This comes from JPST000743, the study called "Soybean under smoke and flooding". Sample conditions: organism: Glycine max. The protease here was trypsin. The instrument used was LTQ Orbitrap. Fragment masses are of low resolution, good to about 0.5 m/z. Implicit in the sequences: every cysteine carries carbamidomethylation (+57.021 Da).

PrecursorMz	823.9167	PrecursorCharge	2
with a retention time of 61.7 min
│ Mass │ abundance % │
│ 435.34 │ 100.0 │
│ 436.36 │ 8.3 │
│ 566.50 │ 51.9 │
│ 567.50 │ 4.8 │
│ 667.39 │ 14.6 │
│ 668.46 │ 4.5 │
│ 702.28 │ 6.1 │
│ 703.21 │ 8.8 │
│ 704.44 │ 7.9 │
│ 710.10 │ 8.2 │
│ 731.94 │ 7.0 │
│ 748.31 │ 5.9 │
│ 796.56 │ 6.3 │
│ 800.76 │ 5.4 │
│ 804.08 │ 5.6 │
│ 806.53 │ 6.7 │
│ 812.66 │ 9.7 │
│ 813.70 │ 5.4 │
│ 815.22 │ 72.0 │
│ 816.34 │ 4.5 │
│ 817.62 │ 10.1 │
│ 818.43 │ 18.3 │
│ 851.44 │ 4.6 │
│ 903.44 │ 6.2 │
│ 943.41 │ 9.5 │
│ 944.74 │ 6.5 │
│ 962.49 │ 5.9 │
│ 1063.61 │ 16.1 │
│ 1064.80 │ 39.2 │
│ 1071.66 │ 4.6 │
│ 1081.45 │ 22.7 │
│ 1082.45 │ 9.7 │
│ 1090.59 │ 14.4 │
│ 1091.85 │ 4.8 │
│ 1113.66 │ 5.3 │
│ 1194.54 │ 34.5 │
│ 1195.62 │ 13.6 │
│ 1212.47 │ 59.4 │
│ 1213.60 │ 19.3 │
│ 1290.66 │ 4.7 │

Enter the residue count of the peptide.
14 residues in total.

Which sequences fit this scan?
VSAVSLFFETMPYR
Chance of being right: 0.99

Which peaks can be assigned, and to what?
* 435.34 = y3
* 436.36 = y3 M+1
* 566.50 = y4
* 567.50 = y4 M+1
* 667.39 = y5
* 668.46 = y5 M+1
* 796.56 = y6
* 815.22 = p-H2O++
* 851.44 = b8
* 943.41 = y7
* 962.49 = b9-H2O
* 1063.61 = b10-H2O
* 1081.45 = b10
* 1082.45 = b10 M+1
* 1090.59 = y8
* 1194.54 = b11-H2O
* 1195.62 = b11-H2O M+1
* 1212.47 = b11
* 1213.60 = b11 M+1
* 1290.66 = y10

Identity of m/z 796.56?
The identity of the m/z 796.56 peak is y6: the last 6 residues (ETMPYR), charge 1+.

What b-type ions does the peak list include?
b8, b10 and b11.